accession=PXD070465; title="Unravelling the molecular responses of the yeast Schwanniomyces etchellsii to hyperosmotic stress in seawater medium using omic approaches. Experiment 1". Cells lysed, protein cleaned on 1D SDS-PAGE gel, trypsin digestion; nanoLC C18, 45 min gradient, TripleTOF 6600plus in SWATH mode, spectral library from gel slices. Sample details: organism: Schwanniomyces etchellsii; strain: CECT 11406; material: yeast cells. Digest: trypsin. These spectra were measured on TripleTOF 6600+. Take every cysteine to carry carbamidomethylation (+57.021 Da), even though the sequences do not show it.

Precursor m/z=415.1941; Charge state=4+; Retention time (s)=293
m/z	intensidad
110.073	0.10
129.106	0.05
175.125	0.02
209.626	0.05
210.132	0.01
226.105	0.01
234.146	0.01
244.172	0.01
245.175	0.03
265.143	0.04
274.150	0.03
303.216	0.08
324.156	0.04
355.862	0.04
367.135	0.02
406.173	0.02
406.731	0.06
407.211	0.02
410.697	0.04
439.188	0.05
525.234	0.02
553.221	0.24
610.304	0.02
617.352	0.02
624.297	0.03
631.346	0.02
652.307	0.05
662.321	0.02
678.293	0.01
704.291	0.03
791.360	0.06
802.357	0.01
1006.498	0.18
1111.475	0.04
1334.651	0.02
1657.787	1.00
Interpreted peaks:
| m/z | ion |
|---|---|
| 303.216 | y2 |
| 209.626 | y3(2+) |
| 274.150 | y4(2+) |
| 662.321 | y5 |
| 791.360 | y6 |
| 1006.498 | y8 |
| 610.304 | y11(2+) |
| 407.211 | y11(3+) |
| 1334.651 | y12 |
| 553.221 | b5 |
| 1111.475 | b10 |
| 678.293 | b12(2+) |
| 265.143 | y4-H2O(2+) |
| 410.697 | p-H2O(4+) |
| 110.073 | immonium H |
Proposed sequence: HWDGGVSKEDEDKR (confidence 99%)
Modified residues: none | Precursor mass error: -1.2 ppm | Explained intensity: 37% | Bonds covered: 9 of 13 | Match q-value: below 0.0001 | Order not fixed by the main ion series: H1-W2, S7-K8, K13-R14